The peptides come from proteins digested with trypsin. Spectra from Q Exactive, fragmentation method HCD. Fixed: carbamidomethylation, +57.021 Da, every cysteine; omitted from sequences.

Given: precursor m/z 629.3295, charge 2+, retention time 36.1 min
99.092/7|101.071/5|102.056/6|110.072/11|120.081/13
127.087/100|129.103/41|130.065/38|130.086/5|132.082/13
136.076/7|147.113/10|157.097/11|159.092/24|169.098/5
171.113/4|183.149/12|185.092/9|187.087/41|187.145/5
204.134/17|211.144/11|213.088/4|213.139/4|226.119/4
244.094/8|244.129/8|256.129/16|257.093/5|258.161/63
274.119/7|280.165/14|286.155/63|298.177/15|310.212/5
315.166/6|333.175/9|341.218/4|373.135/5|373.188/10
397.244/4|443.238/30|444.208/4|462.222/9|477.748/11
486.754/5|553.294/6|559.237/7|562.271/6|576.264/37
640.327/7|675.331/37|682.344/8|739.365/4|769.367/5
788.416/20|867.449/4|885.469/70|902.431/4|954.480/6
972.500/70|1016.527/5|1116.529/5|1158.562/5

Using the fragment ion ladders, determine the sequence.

The precursor at m/z 629.3295, charge 2+, has a neutral mass of 1256.644 Da.

Starting from water plus a proton (19.018), the y series reads from the C-terminus:
y1 147.113: +128.095 = K
y2 204.134: +57.021 = G
y3 333.175: +129.041 = E
y4 462.222: +129.047 = E
y5 576.264: +114.042 = N
y6 675.331: +99.067 = V
y7 788.416: +113.085 = L/I
y8 885.469: +97.053 = P
y9 972.500: +87.031 = S
Intact peptide (MH+) less the final y ion: 285.15 = maybe E + R, or V + W; order not shown

b series, read from the N-terminus, beginning at a proton (1.007):
b2 286.155: +285.148 = maybe E + R, or V + W; order not shown
b3 373.188: +87.033 = S

These singly charged ions give only part of the sequence: <gap 285.148>SPLVNEEGK. Leu and Ile weigh the same, so both are written L.

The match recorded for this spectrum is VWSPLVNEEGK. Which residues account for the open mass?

285.148 Da is VW, whose residues add up to 285.148.
Calculated mass 1256.640 Da; observed 1256.644 Da.

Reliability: 99%
Peak labels: 972.500 (y9), 885.469 (y8), 258.161 (a2), 286.155 (b2), 129.103 (y1-H2O), 576.264 (y5), 675.331 (y6), 443.238 (y8 2+), 159.092 (immonium W), 788.416 (y7), 204.134 (y2), 298.177 (internal SPL), 280.165 (internal SPL-H2O), 183.149 (internal PL-CO), 157.097 (internal SP-CO), 211.144 (internal PL), 477.748 (y9-H2O 2+), 147.113 (y1), 373.188 (b3), 462.222 (y4), 185.092 (internal SP), 333.175 (y3), 682.344 (internal PLVNEE), 244.094 (internal NE), 274.119 (internal WS), 559.237 (y5-NH3), 102.056 (immonium E), 315.166 (y3-H2O), 130.086 (y1-NH3), 486.754 (y9 2+), 310.212 (internal PLV), 373.135 (internal NEE), 444.208 (y4-H2O), 397.244 (internal SPLV)